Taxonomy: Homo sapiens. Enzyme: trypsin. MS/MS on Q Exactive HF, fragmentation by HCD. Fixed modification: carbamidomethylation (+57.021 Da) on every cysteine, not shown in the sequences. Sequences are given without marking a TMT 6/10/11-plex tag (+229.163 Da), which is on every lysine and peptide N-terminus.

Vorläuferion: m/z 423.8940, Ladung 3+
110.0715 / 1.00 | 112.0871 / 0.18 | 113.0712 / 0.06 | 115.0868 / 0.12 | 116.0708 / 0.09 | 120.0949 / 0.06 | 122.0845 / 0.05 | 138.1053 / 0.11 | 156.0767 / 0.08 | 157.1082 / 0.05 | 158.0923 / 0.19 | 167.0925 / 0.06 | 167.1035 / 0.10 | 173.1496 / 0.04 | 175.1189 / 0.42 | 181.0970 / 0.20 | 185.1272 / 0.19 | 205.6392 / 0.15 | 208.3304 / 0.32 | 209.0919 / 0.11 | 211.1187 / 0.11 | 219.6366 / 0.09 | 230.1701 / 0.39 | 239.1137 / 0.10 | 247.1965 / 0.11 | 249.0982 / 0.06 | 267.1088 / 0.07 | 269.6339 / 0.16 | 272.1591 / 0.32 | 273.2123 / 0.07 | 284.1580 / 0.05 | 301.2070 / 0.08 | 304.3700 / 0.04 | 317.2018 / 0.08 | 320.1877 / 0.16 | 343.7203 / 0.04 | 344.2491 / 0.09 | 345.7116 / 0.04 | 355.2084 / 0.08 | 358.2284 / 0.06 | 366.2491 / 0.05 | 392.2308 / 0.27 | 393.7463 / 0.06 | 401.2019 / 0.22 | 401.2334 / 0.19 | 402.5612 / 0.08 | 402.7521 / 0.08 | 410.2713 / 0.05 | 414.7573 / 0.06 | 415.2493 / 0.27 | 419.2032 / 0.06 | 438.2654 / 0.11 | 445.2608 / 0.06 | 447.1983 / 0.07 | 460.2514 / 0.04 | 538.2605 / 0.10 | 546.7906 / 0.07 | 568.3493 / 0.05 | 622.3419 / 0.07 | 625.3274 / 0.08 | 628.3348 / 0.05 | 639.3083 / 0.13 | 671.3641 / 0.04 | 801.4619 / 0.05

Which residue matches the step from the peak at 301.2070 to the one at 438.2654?
Observed difference: 137.0584. Matching residue: histidine (H). Residue mass: 137.0589.

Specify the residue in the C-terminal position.
R (arginine).

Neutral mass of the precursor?
That works out to 1268.660 Da: (m/z − 1.00728) × 3.

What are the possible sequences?
AHEGARPM(+15.99)R
How sure: 0.90
Other contenders: none

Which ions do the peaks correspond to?
110.0715  imm(H)
112.0871  imm(R-NH3)
157.1082  y1-H2O
158.0923  y1-NH3
175.1189  y1
219.6366  b2^2
230.1701  intact tag
273.2123  a1
284.1580  b3^2
301.2070  b1
355.2084  y3-CH4SO
402.5612  precursor-CH4SO^3
410.2713  a2
419.2032  y3
438.2654  b2

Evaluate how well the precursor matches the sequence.
With a calculated m/z of 423.8943, the error comes to -0.7 ppm.

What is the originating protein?
Coronin-1C (CORO1C, Q9ULV4), residues 215 to 223; number of other genes with the same peptide: 1.

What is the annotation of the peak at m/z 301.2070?
What appears at m/z 301.2070 is b1, namely the first residue (A), charge 1+.